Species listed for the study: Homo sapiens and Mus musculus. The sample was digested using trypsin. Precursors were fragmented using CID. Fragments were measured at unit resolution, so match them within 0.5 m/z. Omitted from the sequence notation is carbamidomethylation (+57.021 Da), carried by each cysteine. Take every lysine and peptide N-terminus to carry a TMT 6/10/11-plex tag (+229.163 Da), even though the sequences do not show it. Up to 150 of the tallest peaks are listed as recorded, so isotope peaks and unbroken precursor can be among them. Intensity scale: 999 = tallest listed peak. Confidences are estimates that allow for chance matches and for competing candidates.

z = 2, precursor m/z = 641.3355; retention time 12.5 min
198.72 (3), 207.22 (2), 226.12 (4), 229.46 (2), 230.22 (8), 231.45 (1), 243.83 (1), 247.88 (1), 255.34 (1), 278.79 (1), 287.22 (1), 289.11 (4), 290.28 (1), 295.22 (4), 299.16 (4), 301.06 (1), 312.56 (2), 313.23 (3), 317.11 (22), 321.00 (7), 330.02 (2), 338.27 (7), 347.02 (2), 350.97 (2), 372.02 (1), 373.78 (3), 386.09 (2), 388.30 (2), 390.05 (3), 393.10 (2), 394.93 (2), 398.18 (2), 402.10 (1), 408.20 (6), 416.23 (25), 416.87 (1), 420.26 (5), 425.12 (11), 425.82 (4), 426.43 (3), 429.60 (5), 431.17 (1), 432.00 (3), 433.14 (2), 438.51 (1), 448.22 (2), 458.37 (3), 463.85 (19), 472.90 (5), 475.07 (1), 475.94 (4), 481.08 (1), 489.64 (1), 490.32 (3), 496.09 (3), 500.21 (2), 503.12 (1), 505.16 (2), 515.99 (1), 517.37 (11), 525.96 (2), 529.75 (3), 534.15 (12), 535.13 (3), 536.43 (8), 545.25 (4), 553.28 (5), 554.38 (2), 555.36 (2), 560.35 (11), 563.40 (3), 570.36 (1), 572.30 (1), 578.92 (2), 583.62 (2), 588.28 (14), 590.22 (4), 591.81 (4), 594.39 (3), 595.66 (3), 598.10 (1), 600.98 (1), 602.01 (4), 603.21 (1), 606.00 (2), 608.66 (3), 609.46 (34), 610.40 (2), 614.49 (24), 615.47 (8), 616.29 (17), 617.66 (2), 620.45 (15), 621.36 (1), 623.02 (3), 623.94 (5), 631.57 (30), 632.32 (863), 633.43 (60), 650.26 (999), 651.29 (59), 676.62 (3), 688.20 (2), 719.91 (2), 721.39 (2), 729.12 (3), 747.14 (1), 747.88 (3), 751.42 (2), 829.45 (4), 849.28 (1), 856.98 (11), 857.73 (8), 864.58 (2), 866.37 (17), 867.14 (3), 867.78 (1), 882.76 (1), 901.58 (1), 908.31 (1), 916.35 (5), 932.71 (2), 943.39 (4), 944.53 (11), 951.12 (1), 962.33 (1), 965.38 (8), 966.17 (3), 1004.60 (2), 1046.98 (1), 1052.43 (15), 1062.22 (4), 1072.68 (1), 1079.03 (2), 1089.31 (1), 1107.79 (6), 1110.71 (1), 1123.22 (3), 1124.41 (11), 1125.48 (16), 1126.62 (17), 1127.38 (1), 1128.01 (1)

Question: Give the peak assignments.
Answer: b1 = 317.11 | b2 = 416.23 | b4-H2O = 614.49 | b4-H2O isotope = 615.47 | y5 = 650.26 | y5 isotope = 651.29

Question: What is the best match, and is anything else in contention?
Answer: SVTDPQSYR
Confidence: 99%
Other candidates: none